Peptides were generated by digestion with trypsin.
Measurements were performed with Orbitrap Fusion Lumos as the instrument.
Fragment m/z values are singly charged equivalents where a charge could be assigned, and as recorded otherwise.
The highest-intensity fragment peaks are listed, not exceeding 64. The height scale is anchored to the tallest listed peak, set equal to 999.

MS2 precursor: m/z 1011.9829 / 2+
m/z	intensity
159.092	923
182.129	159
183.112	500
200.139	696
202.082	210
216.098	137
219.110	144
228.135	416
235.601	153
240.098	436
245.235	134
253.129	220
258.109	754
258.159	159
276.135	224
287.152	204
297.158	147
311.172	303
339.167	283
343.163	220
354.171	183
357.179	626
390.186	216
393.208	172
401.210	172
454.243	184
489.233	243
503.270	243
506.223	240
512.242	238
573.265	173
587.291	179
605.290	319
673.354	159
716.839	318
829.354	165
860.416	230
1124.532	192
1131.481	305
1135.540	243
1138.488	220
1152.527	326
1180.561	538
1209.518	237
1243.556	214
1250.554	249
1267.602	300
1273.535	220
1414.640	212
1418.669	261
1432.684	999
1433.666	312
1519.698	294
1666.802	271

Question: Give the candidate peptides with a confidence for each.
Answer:
1. EQVFSPEAFQELDLHPH: firm, 99%

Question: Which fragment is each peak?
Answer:
- 253.129: y2
- 390.186: y3
- 503.270: y4
- 860.416: y7
- 1135.540: y9
- 1432.684: y12
- 716.839: y12^2
- 1519.698: y13
- 1666.802: y14
- 258.109: b2
- 357.179: b3
- 1414.640: y12-H2O
- 240.098: b2-H2O
- 339.167: b3-H2O
- 573.265: b5-H2O

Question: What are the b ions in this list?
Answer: b2 and b3.

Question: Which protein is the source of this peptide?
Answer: ATP-dependent DNA helicase DDX31 (Ddx31, Q6NZQ2), residues 97 to 113.

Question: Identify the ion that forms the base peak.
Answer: m/z 1432.684 corresponds to y12, i.e. the last 12 residues (PEAFQELDLHPH), charge 1+.

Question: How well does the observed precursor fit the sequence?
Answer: The calculated m/z equals 1011.9814; accordingly, the error equals +1.5 ppm.